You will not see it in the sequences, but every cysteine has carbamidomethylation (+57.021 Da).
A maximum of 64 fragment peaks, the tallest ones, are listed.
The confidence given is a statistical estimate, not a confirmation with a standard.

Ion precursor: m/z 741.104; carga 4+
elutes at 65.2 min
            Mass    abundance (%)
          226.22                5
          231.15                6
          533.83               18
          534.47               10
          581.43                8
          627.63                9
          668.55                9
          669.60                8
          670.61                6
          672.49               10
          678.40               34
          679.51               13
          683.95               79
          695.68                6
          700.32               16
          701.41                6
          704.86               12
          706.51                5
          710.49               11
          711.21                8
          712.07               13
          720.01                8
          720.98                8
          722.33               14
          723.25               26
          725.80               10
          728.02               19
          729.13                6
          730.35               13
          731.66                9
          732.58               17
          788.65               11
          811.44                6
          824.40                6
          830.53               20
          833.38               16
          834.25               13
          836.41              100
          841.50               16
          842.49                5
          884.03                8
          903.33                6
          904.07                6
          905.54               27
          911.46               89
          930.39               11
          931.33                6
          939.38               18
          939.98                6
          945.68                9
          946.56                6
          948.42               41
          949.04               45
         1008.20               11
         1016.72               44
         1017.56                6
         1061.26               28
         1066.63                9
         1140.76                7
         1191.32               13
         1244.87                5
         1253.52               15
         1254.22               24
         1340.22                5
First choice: TEPKPEFTPETEHNEEPQMELLAHK, 99%
Calculated monoisotopic mass: 2960.3862 Da | Backbone bonds with an ion: 12 of 24 | Source protein: Myosin tail region-interacting protein MTI1 (BBC1, P47068) | Residues: 315-339 | Species: Saccharomyces cerevisiae | Precursor neutral mass: 2960.387 Da | Order not shown by the fragments: T1-E2, P3-K4, P5-E6, F7-T8, P9-E10, T11-E12, N14-E15, P17-Q18, L21-K25
What each peak is: b2 at 231.15, y9^2+ at 533.83, y5 at 581.43, y17^3+ at 678.40, y6 at 710.49, y12^2+ at 720.01, y13^2+ at 788.65, b7-H2O at 811.44, y7-NH3 at 824.40, y21^3+ at 836.41, y7 at 841.50, y7 iso1 at 842.49, b15^2+ at 884.03, y15^2+ at 903.33, y23^3+ at 911.46, b8 at 930.39, b8 iso1 at 931.33, b24^3+ or b16-H2O^2+ at 939.38, b16^2+ at 948.42, y17^2+ at 1016.72, b18^2+ at 1061.26, y9 at 1066.63, y19^2+ at 1140.76, b20^2+ at 1191.32, y21^2+ at 1253.52

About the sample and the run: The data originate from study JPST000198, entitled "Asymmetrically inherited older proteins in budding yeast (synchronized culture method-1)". The sample derives from Saccharomyces cerevisiae. Alpha-factor G1 arrest, one synchronized cycle with stable isotope amino acid pulse labelling of new proteins, separation of mother and daughter cells, protein fractionation into up to 24 fractions, LC-MS/MS on LTQ Orbitrap. Conditions of this sample: material: daughter cells; treatment: alpha-factor synchronization; time: one cell cycle after G1 release; fraction: fraction 5. Digested with trypsin. Note that the instrument was LTQ Orbitrap. The fragment scans are low resolution (about ±0.5 m/z).